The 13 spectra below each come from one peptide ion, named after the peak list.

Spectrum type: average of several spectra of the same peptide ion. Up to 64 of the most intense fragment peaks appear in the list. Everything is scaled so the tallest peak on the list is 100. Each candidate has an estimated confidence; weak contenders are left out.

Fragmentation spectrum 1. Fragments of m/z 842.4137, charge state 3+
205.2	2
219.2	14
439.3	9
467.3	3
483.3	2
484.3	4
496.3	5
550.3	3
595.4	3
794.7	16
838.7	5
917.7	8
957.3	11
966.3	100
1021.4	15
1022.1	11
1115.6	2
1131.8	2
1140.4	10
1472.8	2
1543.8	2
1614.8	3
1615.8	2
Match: VFGYQPASSGTSVEADRENAAALGK (confidence 90%)
Monoisotopic mass: 2524.2194 Da
Fragment ions:
- 219.2: a2
- 439.3: a4
- 467.3: b4
- 595.4: b5
- 794.7: y16 2+
- 838.7: y17 2+
- 917.7: y19 2+
- 957.3: y20-H2O 2+ or y20-NH3 2+
- 966.3: y20 2+
- 1021.4: y21-H2O 2+ or y21-NH3 2+
- 1115.6: y11
- 1140.4: y23 2+

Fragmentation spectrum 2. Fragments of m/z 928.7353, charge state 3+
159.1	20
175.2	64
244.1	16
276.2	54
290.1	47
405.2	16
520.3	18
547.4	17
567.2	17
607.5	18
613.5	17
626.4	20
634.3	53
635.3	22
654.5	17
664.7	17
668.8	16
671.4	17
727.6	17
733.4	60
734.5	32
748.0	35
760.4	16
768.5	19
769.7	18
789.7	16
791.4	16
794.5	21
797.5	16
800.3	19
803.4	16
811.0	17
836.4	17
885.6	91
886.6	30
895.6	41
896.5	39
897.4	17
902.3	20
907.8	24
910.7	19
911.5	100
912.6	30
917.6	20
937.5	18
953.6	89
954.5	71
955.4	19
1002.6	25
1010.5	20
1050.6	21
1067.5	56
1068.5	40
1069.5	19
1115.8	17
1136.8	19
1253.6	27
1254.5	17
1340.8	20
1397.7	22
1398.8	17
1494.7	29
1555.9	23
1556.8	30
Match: SRAPLENAN(deam)GTM(ox)QGSWNGYVNDDDR (confidence 90%)
Monoisotopic mass: 2783.1841 Da
Fragment ions:
- 159.1: imm W
- 175.2: y1
- 244.1: b2
- 290.1: y2
- 405.2: y3
- 520.3: y4
- 626.4: a6
- 634.3: y5
- 635.3: y5 M+1
- 654.5: b6
- 733.4: y6
- 734.5: y6 M+1
- 768.5: b7
- 896.5: y7
- 897.4: y7 M+1
- 937.5: b9-NH3
- 953.6: y8
- 1050.6: y9-NH3
- 1067.5: y9
- 1068.5: y9 M+1
- 1253.6: y10
- 1254.5: y10 M+1
- 1340.8: y11 or y24-NH3 2+
- 1397.7: y12
- 1398.8: y12 M+1

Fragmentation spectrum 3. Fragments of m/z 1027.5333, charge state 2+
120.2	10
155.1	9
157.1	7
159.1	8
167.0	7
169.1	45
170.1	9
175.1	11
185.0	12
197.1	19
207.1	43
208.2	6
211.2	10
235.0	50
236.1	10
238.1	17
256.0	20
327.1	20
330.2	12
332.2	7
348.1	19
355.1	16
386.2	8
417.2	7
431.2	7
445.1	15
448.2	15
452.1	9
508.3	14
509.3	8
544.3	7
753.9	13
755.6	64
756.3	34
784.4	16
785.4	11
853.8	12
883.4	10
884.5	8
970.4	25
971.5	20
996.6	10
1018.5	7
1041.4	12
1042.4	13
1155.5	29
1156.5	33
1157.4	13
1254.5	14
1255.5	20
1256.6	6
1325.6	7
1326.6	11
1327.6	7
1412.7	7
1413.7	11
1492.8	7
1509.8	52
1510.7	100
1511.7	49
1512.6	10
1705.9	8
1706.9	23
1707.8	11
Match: SFLPVPSAVN(deam)ASVFESFVR (confidence 99%)
Monoisotopic mass: 2053.0520 Da; Source protein: Methionine S-methyltransferase (MMT1, Q8W519); Protein positions: 712-730; Organism: Zea mays
Fragment ions:
- 120.2: imm F
- 157.1: y1-H2O
- 175.1: y1
- 207.1: a2
- 235.0: b2
- 256.0: y2-H2O
- 330.2: b3-H2O
- 348.1: b3
- 417.2: a4
- 445.1: b4
- 508.3: y4
- 544.3: b5
- 755.6: y14 2+
- 784.4: y6
- 853.8: y16 2+
- 883.4: y7
- 970.4: y8
- 971.5: y8 M+1
- 1018.5: prec-H2O 2+
- 1041.4: y9
- 1156.5: y10
- 1157.4: y10 M+1
- 1255.5: y11
- 1256.6: y11 M+1
- 1326.6: y12
- 1327.6: y12 M+1
- 1413.7: y13
- 1492.8: y14-H2O
- 1510.7: y14
- 1511.7: y14 M+1
- 1706.9: y16
- 1707.8: y16 M+1

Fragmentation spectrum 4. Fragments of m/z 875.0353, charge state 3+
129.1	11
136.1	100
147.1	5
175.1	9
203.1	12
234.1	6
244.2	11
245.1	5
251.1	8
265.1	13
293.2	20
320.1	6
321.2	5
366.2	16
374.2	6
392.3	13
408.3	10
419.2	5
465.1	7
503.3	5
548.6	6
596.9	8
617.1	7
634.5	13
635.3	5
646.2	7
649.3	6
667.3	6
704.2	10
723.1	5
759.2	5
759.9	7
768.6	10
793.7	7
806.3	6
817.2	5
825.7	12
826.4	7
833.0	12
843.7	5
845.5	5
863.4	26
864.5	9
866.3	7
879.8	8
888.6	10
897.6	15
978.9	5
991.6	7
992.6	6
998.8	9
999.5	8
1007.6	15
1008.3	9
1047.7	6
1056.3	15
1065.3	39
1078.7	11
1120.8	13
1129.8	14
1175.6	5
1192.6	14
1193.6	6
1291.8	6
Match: SDYEDGYEEEDVNSKGGDNKGTSK (confidence 99%)
Monoisotopic mass: 2622.0841 Da
Fragment ions:
- 129.1: y1-H2O
- 136.1: imm Y
- 147.1: y1
- 175.1: a2
- 203.1: b2
- 234.1: y2
- 366.2: b3
- 374.2: y4-H2O
- 392.3: y4
- 503.3: y5-NH3
- 596.9: y12 2+
- 634.5: y6
- 635.3: y6 M+1
- 649.3: b6-H2O
- 667.3: b6
- 704.2: y14 2+
- 768.6: y15 2+
- 806.3: y8
- 833.0: y16 2+
- 845.5: y9-H2O
- 863.4: y9
- 864.5: y9 M+1
- 888.6: y17-H2O 2+
- 897.6: y17 2+
- 978.9: y18 2+
- 991.6: y10
- 1007.6: y19 2+
- 1065.3: y20 2+
- 1078.7: y11
- 1120.8: y21-H2O 2+
- 1129.8: y21 2+
- 1175.6: y12-NH3
- 1192.6: y12
- 1193.6: y12 M+1
- 1291.8: y13

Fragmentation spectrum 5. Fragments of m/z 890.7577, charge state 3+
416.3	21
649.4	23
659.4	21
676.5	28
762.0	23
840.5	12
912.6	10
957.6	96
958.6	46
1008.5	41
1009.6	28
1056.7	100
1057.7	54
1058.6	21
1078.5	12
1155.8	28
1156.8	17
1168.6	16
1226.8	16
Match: RGSDLFC(cam)TAC(cam)EM(ox)AVVWIQNQLR (confidence 90%)
Monoisotopic mass: 2669.2512 Da
Fragment ions:
- 416.3: b4 or y3
- 649.4: b11 2+
- 659.4: b6-NH3
- 676.5: b6
- 957.6: y7
- 958.6: y7 M+1
- 1008.5: b9
- 1009.6: b9 M+1
- 1056.7: y8
- 1057.7: y8 M+1
- 1155.8: y9
- 1156.8: y9 M+1
- 1168.6: b10
- 1226.8: y10

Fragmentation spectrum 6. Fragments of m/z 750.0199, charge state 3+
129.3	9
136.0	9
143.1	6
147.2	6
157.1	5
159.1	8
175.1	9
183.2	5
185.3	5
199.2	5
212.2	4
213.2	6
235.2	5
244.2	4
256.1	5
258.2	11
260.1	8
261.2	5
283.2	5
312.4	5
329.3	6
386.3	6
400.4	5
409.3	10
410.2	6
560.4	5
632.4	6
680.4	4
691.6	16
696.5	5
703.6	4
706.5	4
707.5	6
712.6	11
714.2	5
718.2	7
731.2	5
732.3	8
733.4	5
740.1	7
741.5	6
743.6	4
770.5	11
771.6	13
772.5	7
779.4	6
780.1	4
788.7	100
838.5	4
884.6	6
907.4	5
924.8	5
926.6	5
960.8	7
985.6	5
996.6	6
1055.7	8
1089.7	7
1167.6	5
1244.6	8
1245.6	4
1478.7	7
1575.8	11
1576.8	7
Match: SAVAASSVPPHSC(cam)LSSWDFSR (confidence 99%)
Monoisotopic mass: 2247.0379 Da
Fragment ions:
- 175.1: y1
- 258.2: b3
- 329.3: b4
- 400.4: b5
- 409.3: y3
- 691.6: y11 2+
- 740.1: y12 2+
- 770.5: b9
- 788.7: y13 2+
- 884.6: y7
- 1244.6: y10
- 1245.6: y10 M+1
- 1478.7: y12
- 1575.8: y13
- 1576.8: y13 M+1

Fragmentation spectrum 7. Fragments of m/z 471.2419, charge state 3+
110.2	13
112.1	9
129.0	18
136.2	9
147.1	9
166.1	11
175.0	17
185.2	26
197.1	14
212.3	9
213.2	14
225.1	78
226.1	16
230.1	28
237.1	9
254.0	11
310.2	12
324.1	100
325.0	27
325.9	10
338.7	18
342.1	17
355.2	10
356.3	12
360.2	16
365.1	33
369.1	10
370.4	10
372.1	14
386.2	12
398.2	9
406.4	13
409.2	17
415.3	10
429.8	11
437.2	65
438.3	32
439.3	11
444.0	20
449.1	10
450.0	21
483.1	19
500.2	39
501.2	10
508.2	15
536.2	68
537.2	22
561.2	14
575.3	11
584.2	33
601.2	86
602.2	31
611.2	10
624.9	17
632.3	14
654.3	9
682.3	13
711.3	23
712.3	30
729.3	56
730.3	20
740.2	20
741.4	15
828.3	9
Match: SHVIVM(ox)GATNRPN (confidence 99%)
Monoisotopic mass: 1410.7038 Da
Fragment ions:
- 225.1: b2
- 230.1: y2
- 324.1: b3
- 342.1: b6 2+
- 365.1: y7 2+
- 369.1: y3-NH3
- 386.2: y3
- 437.2: b4
- 500.2: y4
- 501.2: y4 M+1
- 508.2: a5
- 536.2: b5
- 537.2: b5 M+1
- 584.2: y5-NH3
- 601.2: y5
- 602.2: y5 M+1
- 729.3: y7
- 730.3: y7 M+1
- 740.2: b7

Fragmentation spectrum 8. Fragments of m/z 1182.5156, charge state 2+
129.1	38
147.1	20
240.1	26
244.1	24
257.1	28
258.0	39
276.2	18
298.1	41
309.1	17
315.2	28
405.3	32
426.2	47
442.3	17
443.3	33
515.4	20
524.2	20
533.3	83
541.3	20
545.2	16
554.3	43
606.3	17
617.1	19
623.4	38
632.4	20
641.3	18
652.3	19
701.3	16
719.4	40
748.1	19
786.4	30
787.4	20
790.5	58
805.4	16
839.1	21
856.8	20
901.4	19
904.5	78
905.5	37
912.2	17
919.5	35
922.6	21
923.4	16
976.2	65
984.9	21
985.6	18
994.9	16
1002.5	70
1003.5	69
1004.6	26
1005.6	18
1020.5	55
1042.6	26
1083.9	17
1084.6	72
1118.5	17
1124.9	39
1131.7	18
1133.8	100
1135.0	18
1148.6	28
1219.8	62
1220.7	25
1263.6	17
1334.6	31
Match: S(ph)LDQQSYQDAQTEASVKEEK (confidence 98%)
Monoisotopic mass: 2363.0166 Da
Fragment ions:
- 129.1: y1-H2O
- 147.1: y1
- 276.2: y2
- 298.1: b3-H3PO4
- 405.3: y3
- 426.2: b4-H3PO4
- 515.4: y4-H2O
- 524.2: b4
- 533.3: y4
- 554.3: b5-H3PO4
- 632.4: y5
- 641.3: b6-H3PO4
- 652.3: b5
- 719.4: y6
- 790.5: y7
- 901.4: y8-H2O
- 912.2: y16-H2O 2+
- 919.5: y8
- 1002.5: y9-H2O or a8
- 1020.5: y9
- 1042.6: y18 2+
- 1118.5: b10-H3PO4
- 1133.8: prec-H3PO4 2+
- 1148.6: y10
- 1219.8: y11
- 1220.7: y11 M+1
- 1334.6: y12

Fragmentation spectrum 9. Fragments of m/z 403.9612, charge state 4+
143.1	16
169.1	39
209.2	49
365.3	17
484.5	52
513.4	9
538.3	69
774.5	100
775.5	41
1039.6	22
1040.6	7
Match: VDLVFAGHVHAYER (confidence 90%)
Monoisotopic mass: 1611.8158 Da
Fragment ions:
- 484.5: y8 2+
- 538.3: y4
- 774.5: y6
- 775.5: y6 M+1
- 1039.6: y9
- 1040.6: y9 M+1

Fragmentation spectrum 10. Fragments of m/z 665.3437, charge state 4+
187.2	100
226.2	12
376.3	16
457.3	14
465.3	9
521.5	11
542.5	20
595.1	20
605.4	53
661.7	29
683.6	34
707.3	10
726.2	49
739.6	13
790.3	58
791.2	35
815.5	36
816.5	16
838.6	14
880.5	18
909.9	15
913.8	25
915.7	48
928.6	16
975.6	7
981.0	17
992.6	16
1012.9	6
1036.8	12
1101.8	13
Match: TLQNLQMSYVDLFLIHHPVSM(ox)R (confidence 90%)
Monoisotopic mass: 2657.3458 Da
Fragment ions:
- 187.2: a2
- 457.3: b4
- 542.5: a5
- 605.4: y5
- 683.6: y11 2+
- 790.3: y13 2+
- 815.5: y20 3+
- 915.7: y15 2+
- 975.6: y8-NH3
- 981.0: y16 2+
- 992.6: y8
- 1101.8: y18 2+

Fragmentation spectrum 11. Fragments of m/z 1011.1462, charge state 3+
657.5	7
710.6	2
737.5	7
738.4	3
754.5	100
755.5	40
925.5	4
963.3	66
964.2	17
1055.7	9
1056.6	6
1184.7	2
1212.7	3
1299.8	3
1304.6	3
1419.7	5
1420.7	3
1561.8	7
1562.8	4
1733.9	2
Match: SFDSAEPRGEDIDAATADQTTVPPANVTR (confidence 90%)
Monoisotopic mass: 3030.4167 Da
Fragment ions:
- 657.5: y6
- 710.6: b13 2+
- 754.5: y7
- 755.5: y7 M+1
- 1055.7: y10
- 1056.6: y10 M+1
- 1304.6: b12
- 1419.7: b13
- 1420.7: b13 M+1
- 1561.8: b15
- 1562.8: b15 M+1
- 1733.9: b17

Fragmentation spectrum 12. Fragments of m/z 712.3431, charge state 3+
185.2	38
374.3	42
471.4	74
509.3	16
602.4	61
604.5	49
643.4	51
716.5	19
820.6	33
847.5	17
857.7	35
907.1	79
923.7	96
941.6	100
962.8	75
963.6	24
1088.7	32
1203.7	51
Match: TGMTSVSHMDFPEIVEGGIK (confidence 90%)
Monoisotopic mass: 2134.0075 Da
Fragment ions:
- 374.3: y4
- 471.4: y9 2+
- 602.4: y6
- 923.7: y17 2+
- 941.6: y9
- 1088.7: y10
- 1203.7: y11

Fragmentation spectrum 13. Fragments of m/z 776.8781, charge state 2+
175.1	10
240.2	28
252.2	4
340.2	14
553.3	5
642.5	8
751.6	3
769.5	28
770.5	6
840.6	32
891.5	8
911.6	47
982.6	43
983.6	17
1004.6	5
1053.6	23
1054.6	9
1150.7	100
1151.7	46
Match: SDAEPAAAADPAPEIK (confidence 90%)
Monoisotopic mass: 1551.7417 Da
Fragment ions:
- 175.1: a2
- 553.3: b6-H2O
- 642.5: b7
- 751.6: y7-H2O
- 769.5: y7
- 770.5: y7 M+1
- 840.6: y8
- 911.6: y9
- 982.6: y10
- 983.6: y10 M+1
- 1053.6: y11
- 1054.6: y11 M+1
- 1150.7: y12
- 1151.7: y12 M+1

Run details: The sample was prepared from Zea mays. The experiment used HCD for fragmentation. Fragment masses are of low resolution, good to about 0.5 m/z.